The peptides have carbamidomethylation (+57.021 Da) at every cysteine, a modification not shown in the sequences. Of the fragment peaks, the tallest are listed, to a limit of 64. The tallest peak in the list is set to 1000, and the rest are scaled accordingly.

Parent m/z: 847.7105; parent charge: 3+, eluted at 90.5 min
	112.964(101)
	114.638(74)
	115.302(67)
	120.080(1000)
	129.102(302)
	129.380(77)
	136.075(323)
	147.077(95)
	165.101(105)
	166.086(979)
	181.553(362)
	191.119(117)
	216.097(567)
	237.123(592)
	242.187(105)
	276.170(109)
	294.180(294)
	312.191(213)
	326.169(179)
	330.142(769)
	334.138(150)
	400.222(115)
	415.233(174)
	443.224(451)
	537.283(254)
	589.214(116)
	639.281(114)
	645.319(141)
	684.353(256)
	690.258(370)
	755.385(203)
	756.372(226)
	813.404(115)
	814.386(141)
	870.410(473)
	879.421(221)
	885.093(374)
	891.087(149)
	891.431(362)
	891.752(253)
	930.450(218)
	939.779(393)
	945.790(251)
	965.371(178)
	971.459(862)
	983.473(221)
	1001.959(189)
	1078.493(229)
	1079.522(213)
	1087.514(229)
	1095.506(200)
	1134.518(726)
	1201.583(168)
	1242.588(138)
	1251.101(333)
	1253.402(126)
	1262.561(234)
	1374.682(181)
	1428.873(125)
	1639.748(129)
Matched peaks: imm F 120.08 | y1-H2O 129.10 | imm Y 136.08 | b2 216.10 | y2-H2O 276.17 | y2 294.18 | b3 330.14 | int. DAF 334.14 | b4 443.22 | y4 537.28 | y5 684.35 | y6 755.39 | y7 870.41 | y8 971.46 | y9 1134.52 | y10 1262.56
Sequence: TNNLPMTMGGDFQYTDAFGWFK
Est. probability: 99%
Theoretical neutral mass: 2540.1141 Da; Share of listed intensity explained: 42%; Cleavages seen: 11 of 21; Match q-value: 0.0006; Measured neutral mass: 2540.110 Da

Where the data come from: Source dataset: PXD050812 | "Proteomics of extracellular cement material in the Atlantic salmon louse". Organism: Lepeophtheirus salmonis. The sample: material: cement (egg string material); time: adult female; extract: SDS-PAGE gel band at 100 kDa. The proteins had been digested by trypsin. For these measurements the instrument was Orbitrap Eclipse and fragmentation was done by HCD.